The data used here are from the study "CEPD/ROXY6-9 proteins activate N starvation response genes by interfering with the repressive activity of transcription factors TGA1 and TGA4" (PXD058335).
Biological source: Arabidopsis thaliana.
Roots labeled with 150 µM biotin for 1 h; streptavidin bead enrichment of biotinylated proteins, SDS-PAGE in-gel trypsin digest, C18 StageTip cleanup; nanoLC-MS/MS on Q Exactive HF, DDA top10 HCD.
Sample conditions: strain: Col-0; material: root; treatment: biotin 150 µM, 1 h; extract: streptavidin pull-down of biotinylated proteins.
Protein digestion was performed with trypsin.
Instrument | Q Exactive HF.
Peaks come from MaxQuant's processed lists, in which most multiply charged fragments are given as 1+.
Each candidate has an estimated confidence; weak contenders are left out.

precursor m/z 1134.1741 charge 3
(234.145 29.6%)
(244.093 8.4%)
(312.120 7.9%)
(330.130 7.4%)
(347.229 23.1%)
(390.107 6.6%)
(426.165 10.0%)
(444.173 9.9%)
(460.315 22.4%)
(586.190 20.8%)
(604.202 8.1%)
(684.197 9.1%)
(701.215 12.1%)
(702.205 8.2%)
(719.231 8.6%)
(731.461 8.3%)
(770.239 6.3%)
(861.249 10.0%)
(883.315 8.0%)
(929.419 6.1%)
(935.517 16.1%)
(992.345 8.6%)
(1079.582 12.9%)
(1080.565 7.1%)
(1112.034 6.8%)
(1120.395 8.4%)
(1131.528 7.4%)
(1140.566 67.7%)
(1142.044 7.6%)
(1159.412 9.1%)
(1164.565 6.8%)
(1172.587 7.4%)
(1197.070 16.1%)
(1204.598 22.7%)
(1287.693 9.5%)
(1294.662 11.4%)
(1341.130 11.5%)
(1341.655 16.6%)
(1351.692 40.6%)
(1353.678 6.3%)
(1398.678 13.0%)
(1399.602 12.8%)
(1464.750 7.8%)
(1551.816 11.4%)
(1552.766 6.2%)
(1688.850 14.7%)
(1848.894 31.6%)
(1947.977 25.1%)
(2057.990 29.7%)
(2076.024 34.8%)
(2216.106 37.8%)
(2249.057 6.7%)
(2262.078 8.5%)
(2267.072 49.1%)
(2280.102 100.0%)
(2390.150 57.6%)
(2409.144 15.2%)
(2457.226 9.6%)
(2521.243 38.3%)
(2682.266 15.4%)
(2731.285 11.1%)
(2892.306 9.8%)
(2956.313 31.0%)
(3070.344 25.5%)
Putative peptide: EAENC[Carbamidomethyl]DC[Carbamidomethyl]LQGFQVC[Carbamidomethyl]HSLGGGTGSGM[Oxidation]GTLLISK selected as M+1 [90%]
Bonds covered: 22 of 31
Stretches of unproven order: E1-E3, G19-T21, G22-S23, G24-M25, G26-L28, S31-K32
Annotation: 234.145 = y2; 244.093 = int. EN; 312.120 = b3-H2O; 330.130 = b3; 347.229 = y3; 390.107 = int. NC[Carbamidomethyl]D; 426.165 = b4-H2O; 444.173 = b4; 460.315 = y4; 586.190 = b5-H2O; 604.202 = b5; 701.215 = b6-H2O; 702.205 = b6-NH3; 719.231 = b6; 731.461 = y7; 861.249 = b7-H2O; 935.517 = y9; 992.345 = b8; 1079.582 = y11; 1112.034 = y22^2; 1120.395 = b9; 1140.566 = y23^2; 1159.412 = b10-H2O; 1172.587 = y24-CH4SO^2; 1204.598 = y24^2; 1287.693 = y15-CH4SO; 1294.662 = y14; 1341.130 = y26^2; 1351.692 = y15; 1398.678 = y27^2; 1464.750 = y16; 1551.816 = y17; 1688.850 = y18; 1848.894 = y19; 1947.977 = y20; 2057.990 = y21-H2O; 2076.024 = y21; 2216.106 = y23-CH4SO; 2262.078 = y23-H2O; 2280.102 = y23; 2390.150 = y24-H2O; 2521.243 = y25; 2956.313 = y28; 3070.344 = y29